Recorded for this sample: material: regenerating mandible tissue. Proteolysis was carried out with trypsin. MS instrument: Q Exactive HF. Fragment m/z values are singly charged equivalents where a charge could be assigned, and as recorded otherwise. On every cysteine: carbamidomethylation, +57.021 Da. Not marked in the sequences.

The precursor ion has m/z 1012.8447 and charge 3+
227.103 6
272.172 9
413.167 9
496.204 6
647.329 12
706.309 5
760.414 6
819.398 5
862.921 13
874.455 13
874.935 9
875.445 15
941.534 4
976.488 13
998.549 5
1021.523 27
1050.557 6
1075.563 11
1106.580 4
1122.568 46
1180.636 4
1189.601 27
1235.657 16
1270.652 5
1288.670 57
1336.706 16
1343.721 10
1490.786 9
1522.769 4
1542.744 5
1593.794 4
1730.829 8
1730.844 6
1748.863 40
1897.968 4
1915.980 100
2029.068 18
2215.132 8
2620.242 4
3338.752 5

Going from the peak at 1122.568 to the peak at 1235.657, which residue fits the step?
The residue mass of leucine or isoleucine (L/I) is 113.084, which matches the gap of 113.089.

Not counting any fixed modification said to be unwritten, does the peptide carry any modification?
None to report.

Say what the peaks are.
272.172 y2; 647.329 y5; 760.414 y6; 874.455 y7; 1021.523 y8; 1122.568 y9; 1235.657 y10; 1336.706 y11; 1522.769 y13; 1748.863 y15; 874.935 y15++; 976.488 b9; 1075.563 b10; 1189.601 b11; 1288.670 b12; 1730.844 y15-H2O; 1270.652 b12-H2O; 227.103 int(PE); 413.167 int(PEGE)

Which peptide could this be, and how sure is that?
KPTWTGTGFVNVPEGETLTFNINNFPR
Chance of being right: 0.99
Lower-ranked matches: n/a

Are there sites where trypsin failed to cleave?
None were missed.